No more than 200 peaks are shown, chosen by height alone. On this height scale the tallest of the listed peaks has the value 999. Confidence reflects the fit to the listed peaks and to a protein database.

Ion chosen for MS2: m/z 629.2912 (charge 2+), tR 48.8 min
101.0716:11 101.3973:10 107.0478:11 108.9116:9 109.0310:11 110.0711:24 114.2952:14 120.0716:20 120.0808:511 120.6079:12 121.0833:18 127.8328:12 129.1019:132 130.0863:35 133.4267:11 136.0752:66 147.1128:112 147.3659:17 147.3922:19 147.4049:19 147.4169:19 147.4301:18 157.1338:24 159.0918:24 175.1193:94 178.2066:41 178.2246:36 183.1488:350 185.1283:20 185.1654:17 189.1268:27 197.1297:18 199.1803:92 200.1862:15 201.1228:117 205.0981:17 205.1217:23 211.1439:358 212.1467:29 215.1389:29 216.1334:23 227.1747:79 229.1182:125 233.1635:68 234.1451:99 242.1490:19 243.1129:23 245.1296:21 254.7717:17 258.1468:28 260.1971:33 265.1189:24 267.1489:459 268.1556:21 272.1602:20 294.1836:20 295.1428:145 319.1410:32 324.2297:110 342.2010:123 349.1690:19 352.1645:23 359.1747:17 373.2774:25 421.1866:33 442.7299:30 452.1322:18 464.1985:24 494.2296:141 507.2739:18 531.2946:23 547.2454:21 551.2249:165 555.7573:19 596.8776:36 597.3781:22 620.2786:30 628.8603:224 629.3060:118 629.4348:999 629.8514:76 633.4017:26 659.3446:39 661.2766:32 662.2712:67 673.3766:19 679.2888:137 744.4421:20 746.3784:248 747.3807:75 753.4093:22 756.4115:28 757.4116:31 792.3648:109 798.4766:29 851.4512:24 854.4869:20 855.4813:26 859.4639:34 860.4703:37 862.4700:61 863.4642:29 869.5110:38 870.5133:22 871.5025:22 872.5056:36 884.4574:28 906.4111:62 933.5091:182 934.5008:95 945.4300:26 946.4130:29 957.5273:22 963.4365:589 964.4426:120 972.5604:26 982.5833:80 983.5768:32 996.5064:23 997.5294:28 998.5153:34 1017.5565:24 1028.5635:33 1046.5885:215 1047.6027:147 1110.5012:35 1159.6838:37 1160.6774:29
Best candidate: FFGNLQSDDSK, probability 0.99
Mods: none
Explained intensity: 34%
Measured neutral mass: 1256.568 Da
Stretches of unproven order: none
Assignments:
101.0716: Imm-Q
120.0808: Imm-F
121.0833: Imm-F 13C
129.1019: y1-H2O
130.0863: y1-NH3
147.1128: y1
216.1334: y2-H2O
234.1451: y2
267.1489: a2
268.1556: a2 13C
295.1428: b2
319.1410: int(FGN)
349.1690: y3
352.1645: b3
464.1985: y4
547.2454: y10-NH3++
551.2249: y5
555.7573: y10++
620.2786: parent-H2O++
661.2766: y6-H2O
662.2712: y6-NH3
679.2888: y6
792.3648: y7
906.4111: y8
945.4300: y9-H2O
946.4130: y9-NH3
963.4365: y9
964.4426: y9 13C
1110.5012: y10

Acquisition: Sample conditions: run type: standard; material: synthetic tryptic peptide pool. Mass spectrometer: Orbitrap Fusion ETD. Fragmentation method: HCD. The sample consists of synthetic peptides.